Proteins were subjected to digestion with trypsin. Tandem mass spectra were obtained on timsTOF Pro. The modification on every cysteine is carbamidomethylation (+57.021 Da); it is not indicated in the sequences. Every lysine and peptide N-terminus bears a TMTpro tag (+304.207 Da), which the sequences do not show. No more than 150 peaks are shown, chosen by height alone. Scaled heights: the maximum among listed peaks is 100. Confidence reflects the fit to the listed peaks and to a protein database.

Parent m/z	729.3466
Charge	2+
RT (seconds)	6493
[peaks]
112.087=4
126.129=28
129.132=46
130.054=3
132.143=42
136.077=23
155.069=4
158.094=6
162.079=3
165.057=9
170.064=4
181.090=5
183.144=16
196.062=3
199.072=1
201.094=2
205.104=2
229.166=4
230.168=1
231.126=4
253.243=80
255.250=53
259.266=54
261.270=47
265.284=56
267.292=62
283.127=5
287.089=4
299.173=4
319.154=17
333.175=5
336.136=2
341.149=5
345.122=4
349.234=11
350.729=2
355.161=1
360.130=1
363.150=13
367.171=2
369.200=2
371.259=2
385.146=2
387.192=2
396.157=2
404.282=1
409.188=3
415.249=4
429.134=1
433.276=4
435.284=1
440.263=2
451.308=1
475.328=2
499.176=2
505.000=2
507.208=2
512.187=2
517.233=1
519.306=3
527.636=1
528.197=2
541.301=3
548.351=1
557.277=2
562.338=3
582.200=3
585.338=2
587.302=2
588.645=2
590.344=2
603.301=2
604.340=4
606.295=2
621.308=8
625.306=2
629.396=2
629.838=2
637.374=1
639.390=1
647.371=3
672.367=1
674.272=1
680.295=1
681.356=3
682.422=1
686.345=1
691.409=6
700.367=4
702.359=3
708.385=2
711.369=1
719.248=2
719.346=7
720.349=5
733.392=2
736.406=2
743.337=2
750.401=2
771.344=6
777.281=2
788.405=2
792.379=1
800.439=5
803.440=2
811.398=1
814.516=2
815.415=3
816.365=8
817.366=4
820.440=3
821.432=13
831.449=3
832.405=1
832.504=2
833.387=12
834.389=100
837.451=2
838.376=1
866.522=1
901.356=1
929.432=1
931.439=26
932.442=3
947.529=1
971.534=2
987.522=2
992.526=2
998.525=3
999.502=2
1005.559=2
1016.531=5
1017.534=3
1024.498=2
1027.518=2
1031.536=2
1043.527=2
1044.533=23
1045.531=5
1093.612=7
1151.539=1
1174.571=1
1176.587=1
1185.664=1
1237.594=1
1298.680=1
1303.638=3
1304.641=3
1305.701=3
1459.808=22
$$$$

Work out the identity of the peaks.
ion	m/z
reporter ion	126.129
reporter ion	129.132
reporter ion	132.143
imm(Y)	136.077
y2+	283.127
y3-H2O+	396.157
b1+	433.276
b3-NH3+	587.302
b3+	604.340
y5-H2O+	606.295
b5-H2O+	816.365
b5-H2O+ iso1	817.366
b5+	834.389
b6+	931.439
b6+ iso1	932.442
a7+	1016.531
a7+ iso1	1017.534
b7-NH3+	1027.518
b7+	1044.533
b7+ iso1	1045.531

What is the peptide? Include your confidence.
QNGDDPLMTY [good, 95%]

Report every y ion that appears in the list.
y2.